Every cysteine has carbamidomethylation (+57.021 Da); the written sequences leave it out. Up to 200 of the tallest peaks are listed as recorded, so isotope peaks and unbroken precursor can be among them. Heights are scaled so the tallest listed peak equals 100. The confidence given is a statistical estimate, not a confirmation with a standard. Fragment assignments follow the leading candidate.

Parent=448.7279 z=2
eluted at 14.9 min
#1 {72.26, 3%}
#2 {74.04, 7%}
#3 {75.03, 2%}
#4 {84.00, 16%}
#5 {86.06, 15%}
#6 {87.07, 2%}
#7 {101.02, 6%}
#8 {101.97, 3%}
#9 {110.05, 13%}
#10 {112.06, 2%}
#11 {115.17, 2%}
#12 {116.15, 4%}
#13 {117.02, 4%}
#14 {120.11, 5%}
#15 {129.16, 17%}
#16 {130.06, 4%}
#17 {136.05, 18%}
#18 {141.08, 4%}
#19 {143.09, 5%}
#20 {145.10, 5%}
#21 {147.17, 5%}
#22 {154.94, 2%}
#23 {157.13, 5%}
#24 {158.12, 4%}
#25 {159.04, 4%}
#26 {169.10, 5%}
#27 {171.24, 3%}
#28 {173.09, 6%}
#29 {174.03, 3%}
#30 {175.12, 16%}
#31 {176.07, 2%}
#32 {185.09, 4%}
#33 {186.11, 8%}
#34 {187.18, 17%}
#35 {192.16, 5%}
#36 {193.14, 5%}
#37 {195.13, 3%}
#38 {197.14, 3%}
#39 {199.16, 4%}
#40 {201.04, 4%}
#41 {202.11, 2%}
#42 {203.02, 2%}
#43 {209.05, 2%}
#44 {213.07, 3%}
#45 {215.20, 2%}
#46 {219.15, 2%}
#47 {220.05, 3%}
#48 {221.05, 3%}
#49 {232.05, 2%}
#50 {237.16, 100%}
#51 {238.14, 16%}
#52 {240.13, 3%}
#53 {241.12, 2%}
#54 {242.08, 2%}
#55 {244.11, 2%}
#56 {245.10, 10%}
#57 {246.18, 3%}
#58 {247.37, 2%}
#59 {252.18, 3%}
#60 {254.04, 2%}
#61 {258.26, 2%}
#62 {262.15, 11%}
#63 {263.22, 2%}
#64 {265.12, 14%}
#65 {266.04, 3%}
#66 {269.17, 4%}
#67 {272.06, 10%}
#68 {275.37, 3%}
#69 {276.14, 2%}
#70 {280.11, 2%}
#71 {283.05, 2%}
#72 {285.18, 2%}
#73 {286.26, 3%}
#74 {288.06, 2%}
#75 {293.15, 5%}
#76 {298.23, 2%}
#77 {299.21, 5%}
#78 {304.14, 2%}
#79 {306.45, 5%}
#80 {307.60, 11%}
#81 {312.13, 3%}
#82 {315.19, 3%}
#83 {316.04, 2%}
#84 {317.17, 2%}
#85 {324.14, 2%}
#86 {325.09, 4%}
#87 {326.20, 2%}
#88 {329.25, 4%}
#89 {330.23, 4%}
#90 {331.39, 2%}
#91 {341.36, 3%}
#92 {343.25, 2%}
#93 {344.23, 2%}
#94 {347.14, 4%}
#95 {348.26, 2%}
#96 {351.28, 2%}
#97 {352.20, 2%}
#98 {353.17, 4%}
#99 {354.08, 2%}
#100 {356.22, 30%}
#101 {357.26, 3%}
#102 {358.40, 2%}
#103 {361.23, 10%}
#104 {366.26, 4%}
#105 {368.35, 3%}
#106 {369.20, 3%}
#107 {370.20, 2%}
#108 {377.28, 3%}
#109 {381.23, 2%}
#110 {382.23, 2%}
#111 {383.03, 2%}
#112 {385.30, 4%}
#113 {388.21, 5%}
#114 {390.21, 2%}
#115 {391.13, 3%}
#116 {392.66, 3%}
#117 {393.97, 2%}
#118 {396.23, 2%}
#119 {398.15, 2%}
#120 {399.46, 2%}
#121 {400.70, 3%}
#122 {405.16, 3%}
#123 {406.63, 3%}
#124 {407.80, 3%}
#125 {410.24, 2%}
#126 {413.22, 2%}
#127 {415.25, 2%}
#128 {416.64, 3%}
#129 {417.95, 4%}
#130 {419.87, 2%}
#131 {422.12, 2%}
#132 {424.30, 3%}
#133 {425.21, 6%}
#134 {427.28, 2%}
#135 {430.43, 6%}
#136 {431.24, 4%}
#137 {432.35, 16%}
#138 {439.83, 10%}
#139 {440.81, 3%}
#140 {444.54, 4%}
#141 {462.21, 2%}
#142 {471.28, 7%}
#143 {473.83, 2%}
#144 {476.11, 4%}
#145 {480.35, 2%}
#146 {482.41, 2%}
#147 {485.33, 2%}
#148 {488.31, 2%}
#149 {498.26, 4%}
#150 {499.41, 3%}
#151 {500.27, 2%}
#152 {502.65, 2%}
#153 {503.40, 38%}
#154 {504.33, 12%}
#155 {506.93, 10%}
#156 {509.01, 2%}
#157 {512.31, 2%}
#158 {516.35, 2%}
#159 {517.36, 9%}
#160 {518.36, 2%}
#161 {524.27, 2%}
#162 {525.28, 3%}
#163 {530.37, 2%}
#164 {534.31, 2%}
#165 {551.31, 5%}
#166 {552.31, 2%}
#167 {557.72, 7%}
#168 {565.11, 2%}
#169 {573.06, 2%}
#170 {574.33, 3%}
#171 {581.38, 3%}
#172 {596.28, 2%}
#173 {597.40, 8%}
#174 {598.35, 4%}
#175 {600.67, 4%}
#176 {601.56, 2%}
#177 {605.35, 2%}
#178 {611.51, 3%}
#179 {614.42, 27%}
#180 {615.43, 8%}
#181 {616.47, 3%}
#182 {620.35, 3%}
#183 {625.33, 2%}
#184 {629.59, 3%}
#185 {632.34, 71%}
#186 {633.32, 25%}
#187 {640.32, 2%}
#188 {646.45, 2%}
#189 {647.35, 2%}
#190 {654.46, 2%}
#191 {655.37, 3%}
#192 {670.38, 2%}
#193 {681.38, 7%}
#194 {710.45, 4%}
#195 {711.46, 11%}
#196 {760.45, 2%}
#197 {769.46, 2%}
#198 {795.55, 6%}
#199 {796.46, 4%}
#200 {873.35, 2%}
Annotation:
175.12,y1
262.15,y2
361.23,y3
432.35,y4
503.40,y5
632.34,y6
265.12,b2
245.10,y2-NH3
485.33,y5-H2O
614.42,y6-H2O
74.04,a1
237.16,a2
439.83,precursor-H2O 2+
136.05,immonium Y
504.33,y5 iso1
615.43,y6-H2O iso1
633.32,y6 iso1
Assignment: TYEAAVSR (99%)
Modifications: none
Molecular formula: C38H61N11O14
Theoretical neutral mass: 895.4399 Da
Source protein: Uncharacterized protein (TGME49_295650, A0A125YFC5)
Position in protein: 489-496
Protein's organism: Toxoplasma gondii

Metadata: Sample species: Toxoplasma gondii. Enzymatic digestion was performed using trypsin. Spectra were acquired on Orbitrap Eclipse. Fragments were measured at unit resolution, so match them within 0.5 m/z.